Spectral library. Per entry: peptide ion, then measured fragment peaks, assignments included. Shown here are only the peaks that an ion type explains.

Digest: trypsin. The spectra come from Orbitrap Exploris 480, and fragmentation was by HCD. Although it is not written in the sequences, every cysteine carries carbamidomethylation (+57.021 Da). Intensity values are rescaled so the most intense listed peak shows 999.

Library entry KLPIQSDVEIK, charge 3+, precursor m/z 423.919
129.10 | 999 [y1-H2O]
130.09 | 243 [y1-NH3]
147.11 | 688 [y1]
224.18 | 130 [b2-H2O]
242.19 | 185 [b2]
260.20 | 393 [y2]
302.13 | 131 [SDV internal]
322.21 | 137 [b3-NH3]
339.24 | 240 [b3]
371.23 | 177 [y3-H2O]
389.24 | 106 [y3]
431.18 | 227 [SDVE internal]
435.30 | 156 [b4-NH3]
452.32 | 301 [b4]
488.31 | 249 [y4]
690.37 | 481 [y6]
801.40 | 220 [y7-NH3]
Est. probability: 0.99